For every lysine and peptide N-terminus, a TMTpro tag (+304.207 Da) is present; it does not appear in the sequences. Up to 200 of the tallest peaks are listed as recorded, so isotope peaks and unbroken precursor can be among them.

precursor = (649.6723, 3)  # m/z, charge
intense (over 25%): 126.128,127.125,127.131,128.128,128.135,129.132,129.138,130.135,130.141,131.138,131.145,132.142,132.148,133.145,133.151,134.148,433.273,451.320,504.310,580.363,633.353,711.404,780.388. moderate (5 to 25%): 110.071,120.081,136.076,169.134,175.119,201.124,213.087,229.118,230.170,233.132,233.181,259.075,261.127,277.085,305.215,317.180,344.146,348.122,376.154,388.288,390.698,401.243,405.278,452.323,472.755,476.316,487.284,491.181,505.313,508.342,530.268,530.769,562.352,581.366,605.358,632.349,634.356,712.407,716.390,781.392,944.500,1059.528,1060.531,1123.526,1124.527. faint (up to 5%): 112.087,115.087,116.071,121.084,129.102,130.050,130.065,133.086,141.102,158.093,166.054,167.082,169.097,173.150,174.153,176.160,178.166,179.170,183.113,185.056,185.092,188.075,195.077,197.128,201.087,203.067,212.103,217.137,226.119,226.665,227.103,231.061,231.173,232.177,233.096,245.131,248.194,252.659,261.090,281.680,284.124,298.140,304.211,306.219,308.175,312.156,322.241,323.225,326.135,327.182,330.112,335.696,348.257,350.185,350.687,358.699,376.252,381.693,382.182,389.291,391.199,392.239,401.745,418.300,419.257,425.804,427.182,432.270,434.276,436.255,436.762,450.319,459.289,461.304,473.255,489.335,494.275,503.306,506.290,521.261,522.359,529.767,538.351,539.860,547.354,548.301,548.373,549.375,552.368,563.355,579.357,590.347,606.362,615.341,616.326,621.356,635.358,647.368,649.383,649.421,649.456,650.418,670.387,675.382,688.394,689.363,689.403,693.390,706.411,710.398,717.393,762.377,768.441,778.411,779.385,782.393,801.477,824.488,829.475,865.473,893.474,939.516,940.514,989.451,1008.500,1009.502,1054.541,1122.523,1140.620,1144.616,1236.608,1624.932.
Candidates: {"QAEM[Oxidation]LDDLMEK": 0.99}
Modified residues: oxidation on M4 | Matched intensity: 85% | Bonds covered: 10 of 10 | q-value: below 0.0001 | Protein: Adenylate kinase 2, mitochondrial (AK2, P54819) | Position in protein: 107-117 | Species: Homo sapiens | Precursor neutral mass: 1945.995 Da | Order not fixed by the main ion series: none
Annotated peaks: 451.320 [y1 +K] | 580.363 [y2 +E] | 711.404 [y3 +M] | 824.488 [y4 +L] | 939.516 [y5 +D] | 1054.541 [y6 +D] | 433.273 [b1 +Q] | 504.310 [b2 +A] | 633.353 [b3 +E] | 780.388 [b4 +M[Oxidation]] | 893.474 [b5 +L] | 1008.500 [b6 +D] | 1123.526 [b7 +D] | 1236.608 [b8 +L] | 562.352 [y2-H2O] | 281.680 [y2-H2O++] | 693.390 [y3-H2O] | 487.284 [b2-NH3] | 615.341 [b3-H2O] | 616.326 [b3-NH3] | 716.390 [b4-CH4SO] | 762.377 [b4-H2O] | 829.475 [b5-CH4SO] | 944.500 [b6-CH4SO] | 1059.528 [b7-CH4SO] | 405.278 [a1] | 476.316 [a2] | 605.358 [a3] | 865.473 [a5] | 201.087 [AE internal] | 201.124 [LD-CO internal] | 203.067 [DD-CO internal] | 217.137 [LM-CO internal] | 229.118 [LD internal] | 231.061 [DD internal] | 233.096 [ME-CO internal] | 233.132 [M[Oxidation]L-CO internal] | 245.131 [LM internal] | 259.075 [EM[Oxidation]-H2O internal] | 261.090 [ME internal] | 261.127 [M[Oxidation]L internal] | 277.085 [EM[Oxidation] internal] | 330.112 [AEM[Oxidation]-H2O internal] | 344.146 [LDD internal] | 348.122 [AEM[Oxidation] internal] | 376.154 [M[Oxidation]LD internal] | 491.181 [M[Oxidation]LDD internal] | 305.215 [whole tag] | 126.128 [tag reporter] | 127.125 [tag reporter] | 127.131 [tag reporter] | 128.128 [tag reporter] | 128.135 [tag reporter] | 129.132 [tag reporter] | 129.138 [tag reporter] | 130.135 [tag reporter] | 130.141 [tag reporter] | 131.138 [tag reporter] | 131.145 [tag reporter] | 132.142 [tag reporter] | 132.148 [tag reporter] | 133.145 [tag reporter] | 133.151 [tag reporter] | 134.148 [tag reporter] | 306.219 [whole tag iso1] | 434.276 [b1 iso1] | 452.323 [y1 iso1] | 505.313 [b2 iso1] | 563.355 [y2-H2O iso1] | 581.366 [y2 iso1] | 606.362 [a3 iso1] | 634.356 [b3 iso1] | 635.358 [b3 iso2] | 712.407 [y3 iso1] | 717.393 [b4-CH4SO iso1] | 781.392 [b4 iso1] | 782.393 [b4 iso2] | 940.514 [y5 iso1] | 1009.502 [b6 iso1] | 1060.531 [b7-CH4SO iso1] | 1124.527 [b7 iso1]

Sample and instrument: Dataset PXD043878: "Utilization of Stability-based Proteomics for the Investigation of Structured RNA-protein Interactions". This sample is of Homo sapiens origin. Experimental condition: strain: LNCaP; material: nuclear lysate. Proteolysis was carried out with trypsin. For these measurements the instrument was Orbitrap Exploris 480 and fragmentation was done by HCD.